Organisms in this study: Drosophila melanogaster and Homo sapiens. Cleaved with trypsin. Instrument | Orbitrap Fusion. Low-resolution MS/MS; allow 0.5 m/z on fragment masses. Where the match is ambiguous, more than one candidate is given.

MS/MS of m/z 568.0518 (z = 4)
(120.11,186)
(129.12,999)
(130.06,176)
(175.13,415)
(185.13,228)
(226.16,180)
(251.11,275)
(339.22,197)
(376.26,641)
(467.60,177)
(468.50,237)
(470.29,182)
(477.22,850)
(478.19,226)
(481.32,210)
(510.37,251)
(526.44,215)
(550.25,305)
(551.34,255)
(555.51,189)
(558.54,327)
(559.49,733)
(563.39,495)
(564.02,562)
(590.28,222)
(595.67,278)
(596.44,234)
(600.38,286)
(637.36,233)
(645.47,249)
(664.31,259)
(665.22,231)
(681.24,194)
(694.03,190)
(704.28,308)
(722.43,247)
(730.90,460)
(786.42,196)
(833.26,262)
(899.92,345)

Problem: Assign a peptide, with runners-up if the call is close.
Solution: QTLKPLQGNVNDKENLTGSGR
Assignment confidence: 0.99
Competing matches: none found

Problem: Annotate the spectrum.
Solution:
175.13  y1
376.26  y4
477.22  y5
590.28  y6
704.28  y7
833.26  y8
481.32  y9++
595.67  y11++
645.47  y12++
730.90  y14++
899.92  y17++
600.38  y17+++
681.24  b6
550.25  b5-H2O
664.31  b6-NH3
478.19  y5 isotope

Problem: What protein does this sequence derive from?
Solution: Geminin (geminin, Q7JX41, Drosophila melanogaster), residues 27 to 47.

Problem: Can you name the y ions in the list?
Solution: y1, y4, y5, y6, y7, y8, y9, y11, y12, y14 and y17.